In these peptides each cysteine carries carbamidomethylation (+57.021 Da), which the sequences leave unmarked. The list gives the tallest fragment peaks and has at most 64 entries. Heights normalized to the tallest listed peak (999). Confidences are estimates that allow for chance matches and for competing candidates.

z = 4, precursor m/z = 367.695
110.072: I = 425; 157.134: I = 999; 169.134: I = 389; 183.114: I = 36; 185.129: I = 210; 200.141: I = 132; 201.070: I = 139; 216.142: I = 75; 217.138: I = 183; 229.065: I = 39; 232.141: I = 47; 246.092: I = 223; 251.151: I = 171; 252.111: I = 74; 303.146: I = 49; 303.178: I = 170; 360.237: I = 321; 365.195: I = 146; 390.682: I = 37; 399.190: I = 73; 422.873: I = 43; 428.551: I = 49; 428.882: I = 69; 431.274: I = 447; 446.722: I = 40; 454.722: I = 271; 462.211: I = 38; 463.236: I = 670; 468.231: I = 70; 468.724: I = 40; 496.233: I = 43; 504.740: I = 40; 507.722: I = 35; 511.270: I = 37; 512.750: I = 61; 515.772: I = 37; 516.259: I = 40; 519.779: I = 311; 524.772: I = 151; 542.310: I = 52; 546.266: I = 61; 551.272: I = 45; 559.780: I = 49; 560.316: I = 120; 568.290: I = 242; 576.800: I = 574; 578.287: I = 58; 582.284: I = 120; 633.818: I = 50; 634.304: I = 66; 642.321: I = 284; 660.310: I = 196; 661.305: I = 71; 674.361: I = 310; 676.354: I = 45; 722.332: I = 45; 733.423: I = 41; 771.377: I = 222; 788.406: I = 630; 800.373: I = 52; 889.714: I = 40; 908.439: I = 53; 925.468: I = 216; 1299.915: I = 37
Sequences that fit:
1. ALMNLHNNEAGRK [confident]
Modified residues: none; Explained intensity: 72%; Residues whose order the peaks leave open: A1-L2, G11-K13
Fragment assignments:
157.134 a2
463.236 y8²⁺
788.406 y7
576.800 y10²⁺
431.274 y4
110.072 imm H
360.237 y3
519.779 y9²⁺
674.361 y6
642.321 y11²⁺
454.722 b8²⁺
568.290 y10-NH3²⁺
246.092 internal MN
771.377 y7-NH3
925.468 y8
185.129 b2
251.151 internal LH
365.195 internal NLH
560.316 y5
216.142 y4²⁺
252.111 internal HN
428.882 y11³⁺+i
908.439 b8
542.310 y5-H2O
428.551 y11³⁺
496.233 internal MNLH
511.270 y9-NH3²⁺

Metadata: Organism: Homo sapiens. Proteins were subjected to digestion with trypsin. For these spectra the fragmentation method was HCD.